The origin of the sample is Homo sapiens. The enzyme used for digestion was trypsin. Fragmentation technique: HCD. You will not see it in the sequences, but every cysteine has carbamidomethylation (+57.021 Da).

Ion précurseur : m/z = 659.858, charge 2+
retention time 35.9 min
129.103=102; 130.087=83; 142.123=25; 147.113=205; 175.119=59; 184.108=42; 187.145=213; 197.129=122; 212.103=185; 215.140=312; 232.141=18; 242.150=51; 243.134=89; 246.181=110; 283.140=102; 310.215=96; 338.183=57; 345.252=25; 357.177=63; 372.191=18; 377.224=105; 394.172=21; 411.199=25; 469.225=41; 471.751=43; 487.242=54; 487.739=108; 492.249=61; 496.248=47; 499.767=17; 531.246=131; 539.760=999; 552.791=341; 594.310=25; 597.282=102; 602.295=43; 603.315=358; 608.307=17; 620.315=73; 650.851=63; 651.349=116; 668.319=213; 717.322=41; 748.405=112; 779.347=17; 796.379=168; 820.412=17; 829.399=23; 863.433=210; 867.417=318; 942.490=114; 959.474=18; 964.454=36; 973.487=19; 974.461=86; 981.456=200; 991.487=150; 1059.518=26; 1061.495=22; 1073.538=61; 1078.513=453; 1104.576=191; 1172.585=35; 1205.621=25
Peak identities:
- y1 +K, 147.11
- y2 +V, 246.18
- y3 +M, 377.22
- y4 +N(+0.98), 492.25
- y5 +Q, 620.32
- y6 +K, 748.41
- y7 +D, 863.43
- y8 +Q, 991.49
- y8^2+, 496.25
- y9 +L, 1104.58
- y9^2+, 552.79
- y10 +T, 1205.62
- y10^2+, 603.32
- b2 +IT, 215.14
- b8, 942.49
- b8^2+, 471.75
- b9 +M, 1073.54
- y1-18, 129.10
- y1-17, 130.09
- y8-18, 973.49
- y8-17, 974.46
- y8-18^2+, 487.24
- y8-17^2+, 487.74
- y10-18^2+, 594.31
- b2-18, 197.13
- b3-18, 310.22
- a2, 187.15
- precursor-18^2+, 650.85
- precursor-17^2+, 651.35
- internal LQ, 242.15
- internal LQD, 357.18
- internal QDK, 372.19
Candidates, best first: {"ITLQDKQN(+0.98)MVK": 0.98}
Explained intensity: 51%
Bond coverage: 10 of 10
Protein's organism: Homo sapiens
Observed mass: 1317.701 Da
Likely co-fragmented peptide: LEPNAQAQMYR [z=2] - y1 175.12, b2 243.13, y2 338.18, y3 469.23, y4 597.28, y5 668.32, y6 796.38, y7 867.42, y8 981.46, y9 1078.51